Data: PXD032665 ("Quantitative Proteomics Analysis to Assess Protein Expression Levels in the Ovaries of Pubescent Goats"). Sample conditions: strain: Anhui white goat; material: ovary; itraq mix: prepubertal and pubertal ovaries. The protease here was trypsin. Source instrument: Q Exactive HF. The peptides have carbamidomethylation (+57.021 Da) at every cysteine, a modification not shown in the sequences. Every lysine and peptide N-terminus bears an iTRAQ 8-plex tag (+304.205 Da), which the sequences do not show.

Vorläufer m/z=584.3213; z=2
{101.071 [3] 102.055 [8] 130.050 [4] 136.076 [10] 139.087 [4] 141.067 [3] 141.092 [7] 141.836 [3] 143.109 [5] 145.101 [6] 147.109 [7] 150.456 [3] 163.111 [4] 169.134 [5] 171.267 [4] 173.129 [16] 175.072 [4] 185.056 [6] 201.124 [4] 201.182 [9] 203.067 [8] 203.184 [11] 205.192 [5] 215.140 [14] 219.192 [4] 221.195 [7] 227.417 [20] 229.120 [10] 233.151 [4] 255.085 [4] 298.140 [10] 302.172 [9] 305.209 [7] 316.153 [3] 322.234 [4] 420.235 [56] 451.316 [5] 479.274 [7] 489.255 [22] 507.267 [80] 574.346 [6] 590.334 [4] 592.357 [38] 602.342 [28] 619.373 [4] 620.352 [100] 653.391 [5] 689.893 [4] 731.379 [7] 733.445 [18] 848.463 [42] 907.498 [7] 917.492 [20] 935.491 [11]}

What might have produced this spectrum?
DSLIDSLT
Posterior probability: 0.99

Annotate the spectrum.
102.06 → y1-H2O
173.13 → internal SL-CO
175.07 → internal DS-CO
185.06 → internal DS-H2O
201.12 → internal SL
203.07 → internal DS
215.14 → y2-H2O
233.15 → y2
302.17 → y3-H2O
305.21 → tag ion
420.24 → b1
479.27 → a2
489.26 → b2-H2O
507.27 → b2
592.36 → a3
602.34 → b3-H2O
620.35 → b3
733.45 → b4
848.46 → b5
907.50 → a6
917.49 → b6-H2O
935.49 → b6

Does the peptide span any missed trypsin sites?
None.

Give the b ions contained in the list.
b1, b2, b3, b4, b5 and b6.